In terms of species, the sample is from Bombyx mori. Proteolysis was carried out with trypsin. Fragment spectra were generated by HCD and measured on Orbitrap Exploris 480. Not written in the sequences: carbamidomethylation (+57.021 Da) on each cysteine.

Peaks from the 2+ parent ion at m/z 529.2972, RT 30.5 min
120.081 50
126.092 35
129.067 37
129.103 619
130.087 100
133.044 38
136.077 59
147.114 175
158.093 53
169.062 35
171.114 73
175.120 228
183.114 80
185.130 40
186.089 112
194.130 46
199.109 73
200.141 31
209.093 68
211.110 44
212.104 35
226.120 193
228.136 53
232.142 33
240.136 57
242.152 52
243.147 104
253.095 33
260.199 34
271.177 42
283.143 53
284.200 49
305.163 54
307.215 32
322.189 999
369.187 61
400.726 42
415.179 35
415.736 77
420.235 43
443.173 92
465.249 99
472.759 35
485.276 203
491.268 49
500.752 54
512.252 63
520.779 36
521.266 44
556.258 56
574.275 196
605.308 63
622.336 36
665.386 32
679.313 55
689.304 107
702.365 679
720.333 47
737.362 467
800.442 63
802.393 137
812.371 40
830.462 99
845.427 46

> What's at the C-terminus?
Lysine, K.

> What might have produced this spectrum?
LNKPNACIK
Match confidence: 99%

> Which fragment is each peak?
m/z 702.365: y(6)
m/z 129.103: y(1)-H2O
m/z 147.114: y(1)
m/z 130.087: y(1)-NH3
m/z 830.462: y(7)
m/z 443.173: int PNAC
m/z 415.736: y(7)^2
m/z 605.308: y(5)
m/z 556.258: int PNACI
m/z 283.143: int PNA
m/z 228.136: b(2)
m/z 491.268: y(4)
m/z 211.110: b(2)-NH3
m/z 133.044: Imm-C(cam)
m/z 472.759: y(8)^2
m/z 260.199: y(2)
m/z 200.141: a(2)

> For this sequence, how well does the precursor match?
Compared with the calculated m/z (529.2948), the error amounts to +4.6 ppm.

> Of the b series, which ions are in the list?
b2.

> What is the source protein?
STI1 domain-containing protein (101742938, A0A8R2AL80), residues 165 to 173.

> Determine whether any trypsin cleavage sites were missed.
Count: 0.